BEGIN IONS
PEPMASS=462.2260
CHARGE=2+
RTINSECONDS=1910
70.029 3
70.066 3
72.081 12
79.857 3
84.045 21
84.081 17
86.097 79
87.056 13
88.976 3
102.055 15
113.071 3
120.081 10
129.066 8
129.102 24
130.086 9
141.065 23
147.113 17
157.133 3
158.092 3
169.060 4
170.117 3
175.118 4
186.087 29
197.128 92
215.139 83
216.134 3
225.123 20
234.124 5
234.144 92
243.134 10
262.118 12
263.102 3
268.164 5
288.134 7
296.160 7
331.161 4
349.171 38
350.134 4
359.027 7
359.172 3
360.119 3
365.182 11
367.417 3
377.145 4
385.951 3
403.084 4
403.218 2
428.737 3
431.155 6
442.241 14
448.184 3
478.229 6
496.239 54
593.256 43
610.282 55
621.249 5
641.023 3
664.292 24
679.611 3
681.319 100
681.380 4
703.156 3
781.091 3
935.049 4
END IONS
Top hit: ELANFDSK
Match probability: 0.99
Mods: none
Cleavages seen: 6 of 7
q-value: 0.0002
Precursor neutral mass: 922.437 Da
Assignments: 84.045 -> immonium E-H2O, 84.081 -> immonium K-NH3, 86.097 -> immonium L/I, 87.056 -> immonium N, 102.055 -> a1, 120.081 -> immonium F, 129.102 -> y1-H2O, 130.086 -> y1-NH3, 147.113 -> y1, 158.092 -> internal AN-CO, 186.087 -> internal AN, 215.139 -> a2, 216.134 -> y2-H2O, 225.123 -> b2-H2O, 234.124 -> internal NF-CO, 234.144 -> y2, 243.134 -> b2, 262.118 -> internal NF, 263.102 -> internal FD, 296.160 -> b3-H2O, 331.161 -> y3-H2O, 349.171 -> y3, 350.134 -> internal FDS, 377.145 -> internal NFD, 448.184 -> internal ANFD, 478.229 -> y4-H2O, 496.239 -> y4, 593.256 -> y5-NH3, 610.282 -> y5, 664.292 -> y6-NH3, 681.319 -> y6

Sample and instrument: Sampled organism(s): Schistosoma mansoni. Conditions of this sample: material: esophageal fragment of adult worm; time: adult, 45 days after mouse infection. The proteins underwent trypsin digestion. Analysis was carried out on Q Exactive HF.